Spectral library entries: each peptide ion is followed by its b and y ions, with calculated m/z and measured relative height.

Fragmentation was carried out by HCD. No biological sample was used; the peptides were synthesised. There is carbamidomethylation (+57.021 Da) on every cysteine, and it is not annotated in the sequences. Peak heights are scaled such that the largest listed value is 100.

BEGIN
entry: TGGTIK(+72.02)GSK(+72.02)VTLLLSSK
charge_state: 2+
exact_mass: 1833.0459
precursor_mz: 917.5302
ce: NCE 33
m=147.113 h=54 y(1)
m=159.076 h=20 b(2)
m=216.098 h=27 b(3)
m=234.145 h=22 y(2)
m=317.146 h=48 b(4)
m=321.177 h=39 y(3)
m=430.230 h=20 b(5)
m=434.261 h=41 y(4)
m=547.345 h=21 y(5)
m=630.346 h=9 b(6)
m=660.429 h=18 y(6)
m=702.919 h=12 y(12)++
m=761.477 h=34 y(7)
m=860.545 h=19 y(8)
m=1147.693 h=11 y(10)
m=1204.715 h=100 y(11)
m=1404.831 h=59 y(12)
END

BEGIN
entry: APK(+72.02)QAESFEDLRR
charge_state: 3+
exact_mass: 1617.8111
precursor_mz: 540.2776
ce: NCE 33
m=169.097 h=10 b(2)
m=175.119 h=35 y(1)
m=222.656 h=35 y(3)++
m=280.169 h=7 y(4)++
m=369.213 h=19 b(3)
m=444.304 h=5 y(3)
m=461.741 h=18 y(7)++
m=497.272 h=6 b(4)
m=526.262 h=6 y(8)++
m=559.331 h=3 y(4)
m=561.781 h=45 y(9)++
m=625.810 h=72 y(10)++
m=688.374 h=3 y(5)
m=725.868 h=100 y(11)++
m=774.394 h=26 y(12)++
m=835.442 h=33 y(6)
END

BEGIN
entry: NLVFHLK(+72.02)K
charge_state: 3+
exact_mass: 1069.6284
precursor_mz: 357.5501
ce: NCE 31
m=147.113 h=11 y(1)
m=174.118 h=1 y(2)++
m=228.134 h=5 b(2)
m=230.660 h=4 y(3)++
m=299.190 h=70 y(4)++
m=327.203 h=2 b(3)
m=347.229 h=22 y(2)
m=372.724 h=100 y(5)++
m=422.258 h=79 y(6)++
m=460.313 h=44 y(3)
m=478.800 h=9 y(7)++
m=597.372 h=32 y(4)
m=724.414 h=1 b(6)
m=744.440 h=17 y(5)
m=843.509 h=2 y(6)
END

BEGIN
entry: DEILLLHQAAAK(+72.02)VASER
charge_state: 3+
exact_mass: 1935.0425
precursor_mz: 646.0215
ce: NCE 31
m=175.119 h=27 y(1)
m=196.100 h=1 y(3)++
m=245.077 h=100 b(2)
m=281.153 h=2 y(5)++
m=304.162 h=4 y(2)
m=358.161 h=31 b(3)
m=381.211 h=6 y(6)++
m=391.194 h=15 y(3)
m=416.730 h=1 y(7)++
m=462.231 h=65 y(4)
m=481.769 h=2 b(8)++
m=517.287 h=2 b(9)++
m=561.299 h=60 y(5)
m=620.326 h=35 y(11)++
m=676.868 h=20 y(12)++
m=688.383 h=3 b(12)++
m=733.410 h=11 y(13)++
m=737.917 h=1 b(13)++
m=761.415 h=25 y(6)
m=773.435 h=2 b(14)++
m=789.952 h=38 y(14)++
m=832.452 h=32 y(7)
m=834.472 h=15 b(7)
m=846.494 h=16 y(15)++
m=903.489 h=22 y(8)
m=962.531 h=5 b(8)
m=974.527 h=24 y(9)
m=1033.568 h=5 b(9)
m=1102.585 h=24 y(10)
m=1104.605 h=11 b(10)
m=1175.642 h=10 b(11)
m=1239.644 h=2 y(11)
m=1375.758 h=2 b(12)
m=1545.864 h=1 b(14)
END

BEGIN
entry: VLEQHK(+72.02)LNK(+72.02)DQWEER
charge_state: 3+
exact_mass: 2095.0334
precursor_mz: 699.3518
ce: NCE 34
m=175.119 h=44 y(1)
m=213.160 h=48 b(2)
m=304.162 h=60 y(2)
m=304.164 h=60 b(5)++
m=310.145 h=1 y(4)++
m=342.202 h=4 b(3)
m=374.175 h=1 y(5)++
m=404.222 h=4 b(6)++
m=433.204 h=51 y(3)
m=460.764 h=1 b(7)++
m=470.261 h=3 b(4)
m=517.785 h=1 b(8)++
m=531.746 h=5 y(7)++
m=607.320 h=15 b(5)
m=617.843 h=6 b(9)++
m=619.283 h=85 y(4)
m=675.357 h=5 b(10)++
m=745.368 h=2 y(10)++
m=747.342 h=85 y(5)
m=807.436 h=39 b(6)
m=813.897 h=31 y(11)++
m=862.369 h=100 y(6)
m=877.926 h=2 y(12)++
m=920.520 h=25 b(7)
m=942.448 h=17 y(13)++
m=998.990 h=23 y(14)++
m=1034.563 h=25 b(8)
m=1062.485 h=41 y(7)
m=1176.528 h=59 y(8)
m=1234.679 h=4 b(9)
m=1289.612 h=44 y(9)
m=1349.706 h=7 b(10)
m=1477.765 h=3 b(11)
m=1489.728 h=28 y(10)
m=1626.787 h=5 y(11)
END

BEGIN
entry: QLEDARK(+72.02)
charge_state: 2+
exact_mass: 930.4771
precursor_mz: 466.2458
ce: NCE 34
m=219.134 h=3 y(1)
m=242.150 h=2 b(2)
m=345.674 h=1 y(5)++
m=375.235 h=2 y(2)
m=446.272 h=58 y(3)
m=561.299 h=100 y(4)
END

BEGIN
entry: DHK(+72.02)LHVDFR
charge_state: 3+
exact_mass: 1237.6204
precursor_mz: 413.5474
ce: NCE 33
m=175.119 h=29 y(1)
m=253.093 h=28 b(2)
m=322.187 h=100 y(2)
m=337.174 h=14 y(5)++
m=352.180 h=3 b(5)++
m=393.716 h=3 y(6)++
m=401.714 h=5 b(6)++
m=437.214 h=24 y(3)
m=453.209 h=20 b(3)
m=459.227 h=2 b(7)++
m=493.775 h=6 y(7)++
m=536.283 h=20 y(4)
m=566.293 h=5 b(4)
m=673.342 h=13 y(5)
m=703.352 h=2 b(5)
m=786.426 h=3 y(6)
END

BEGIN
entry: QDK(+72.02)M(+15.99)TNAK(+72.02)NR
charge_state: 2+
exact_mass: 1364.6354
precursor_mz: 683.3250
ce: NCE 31
m=175.119 h=32 y(1)
m=244.093 h=21 b(2)
m=289.162 h=49 y(2)
m=444.209 h=25 b(3)
m=489.278 h=50 y(3)
m=560.315 h=54 y(4)
m=561.782 h=25 y(8)++
m=591.244 h=5 b(4)
m=596.269 h=1 b(9)++
m=674.358 h=55 y(5)
m=692.292 h=1 b(5)
m=775.406 h=100 y(6)
m=922.441 h=37 y(7)
m=1122.557 h=12 y(8)
m=1237.584 h=6 y(9)
END

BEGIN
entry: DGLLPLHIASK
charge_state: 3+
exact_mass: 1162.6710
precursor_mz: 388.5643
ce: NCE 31
m=147.113 h=12 y(1)
m=173.056 h=14 b(2)
m=234.145 h=14 y(2)
m=278.166 h=13 y(5)++
m=286.140 h=19 b(3)
m=305.182 h=10 y(3)
m=334.708 h=15 y(6)++
m=383.235 h=100 y(7)++
m=399.224 h=1 b(4)
m=418.266 h=12 y(4)
m=439.777 h=41 y(8)++
m=496.277 h=1 b(5)
m=496.319 h=4 y(9)++
m=509.290 h=1 b(10)++
m=555.325 h=34 y(5)
m=668.409 h=23 y(6)
m=765.462 h=25 y(7)
m=878.546 h=1 y(8)
END

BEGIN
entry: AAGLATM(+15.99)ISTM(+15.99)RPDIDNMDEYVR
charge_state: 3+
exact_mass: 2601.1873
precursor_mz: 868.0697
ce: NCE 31
m=143.081 h=34 b(2)
m=175.119 h=33 y(1)
m=200.103 h=100 b(3)
m=274.187 h=6 y(2)
m=313.187 h=36 b(4)
m=384.224 h=15 b(5)
m=437.251 h=12 y(3)
m=485.272 h=3 b(6)
m=566.293 h=34 y(4)
m=632.307 h=6 b(7)
m=635.274 h=1 y(10)++
m=667.334 h=2 b(13)++
m=681.320 h=2 y(5)
m=745.391 h=3 b(8)
m=761.851 h=5 y(12)++
m=812.361 h=2 y(6)
m=835.369 h=5 y(13)++
m=838.903 h=1 b(16)++
m=885.893 h=21 y(14)++
m=926.404 h=36 y(7)
m=929.409 h=70 y(15)++
m=985.951 h=49 y(16)++
m=1041.431 h=8 y(8)
m=1059.469 h=15 y(17)++
m=1083.479 h=2 b(20)++
m=1109.993 h=39 y(18)++
m=1145.511 h=31 y(19)++
m=1154.515 h=3 y(9)
m=1230.564 h=11 y(21)++
m=1236.608 h=1 b(12)
m=1266.082 h=1 y(22)++
m=1366.594 h=9 y(11)
m=1669.731 h=1 y(13)
END

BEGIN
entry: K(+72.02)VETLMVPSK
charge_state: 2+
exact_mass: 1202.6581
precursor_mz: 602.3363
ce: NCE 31
m=147.113 h=35 y(1)
m=234.145 h=11 y(2)
m=300.192 h=28 b(2)
m=322.187 h=1 b(5)++
m=331.198 h=100 y(3)
m=387.707 h=2 b(6)++
m=388.223 h=4 y(7)++
m=429.234 h=18 b(3)
m=430.266 h=15 y(4)
m=485.768 h=2 b(8)++
m=530.282 h=7 b(4)
m=561.307 h=13 y(5)
m=674.391 h=5 y(6)
m=774.407 h=7 b(6)
m=775.438 h=14 y(7)
m=873.475 h=3 b(7)
m=904.481 h=42 y(8)
m=1003.549 h=9 y(9)
END

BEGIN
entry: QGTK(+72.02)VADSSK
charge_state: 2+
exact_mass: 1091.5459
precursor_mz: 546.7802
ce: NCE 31
m=147.113 h=38 y(1)
m=186.087 h=9 b(2)
m=234.145 h=19 y(2)
m=287.135 h=20 b(3)
m=321.177 h=40 y(3)
m=329.182 h=4 b(6)++
m=403.716 h=9 y(7)++
m=436.204 h=24 y(4)
m=454.240 h=8 y(8)++
m=482.751 h=8 y(9)++
m=487.251 h=5 b(4)
m=507.241 h=100 y(5)
m=586.320 h=1 b(5)
m=606.309 h=88 y(6)
m=806.425 h=27 y(7)
m=859.416 h=1 b(8)
m=907.473 h=10 y(8)
m=946.448 h=4 b(9)
m=964.495 h=14 y(9)
END

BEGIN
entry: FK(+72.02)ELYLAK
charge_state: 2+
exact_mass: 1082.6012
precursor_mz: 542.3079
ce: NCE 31
m=147.113 h=93 y(1)
m=218.150 h=68 y(2)
m=331.234 h=26 y(3)
m=348.192 h=62 b(2)
m=468.774 h=16 y(7)++
m=477.234 h=31 b(3)
m=494.297 h=37 y(4)
m=590.318 h=19 b(4)
m=607.381 h=29 y(5)
m=736.424 h=100 y(6)
m=753.382 h=9 b(5)
m=866.466 h=8 b(6)
m=936.540 h=32 y(7)
m=937.503 h=3 b(7)
END

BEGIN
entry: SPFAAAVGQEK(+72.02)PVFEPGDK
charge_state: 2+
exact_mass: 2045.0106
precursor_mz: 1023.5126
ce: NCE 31
m=147.113 h=7 y(1)
m=185.092 h=12 b(2)
m=262.140 h=10 y(2)
m=319.161 h=7 y(3)
m=332.160 h=23 b(3)
m=403.198 h=33 b(4)
m=416.214 h=94 y(4)
m=474.235 h=34 b(5)
m=545.272 h=100 b(6)
m=609.306 h=1 y(10)++
m=628.320 h=5 b(12)++
m=644.340 h=24 b(7)
m=692.325 h=20 y(6)
m=701.362 h=4 b(8)
m=701.846 h=1 y(12)++
m=751.380 h=1 y(13)++
m=751.388 h=1 b(14)++
m=786.899 h=1 y(14)++
m=791.393 h=3 y(7)
m=822.417 h=1 y(15)++
m=829.420 h=6 b(9)
m=888.446 h=60 y(8)
m=892.946 h=1 b(17)++
m=931.470 h=1 y(17)++
m=958.463 h=10 b(10)
m=979.997 h=2 y(18)++
m=1088.562 h=14 y(9)
m=1158.579 h=7 b(11)
m=1217.605 h=11 y(10)
m=1255.632 h=1 b(12)
m=1345.663 h=5 y(11)
m=1354.700 h=7 b(13)
m=1402.685 h=64 y(12)
m=1501.753 h=19 y(13)
m=1501.769 h=19 b(14)
m=1572.790 h=16 y(14)
m=1630.811 h=2 b(15)
m=1643.828 h=11 y(15)
m=1714.865 h=1 y(16)
m=1861.933 h=1 y(17)
END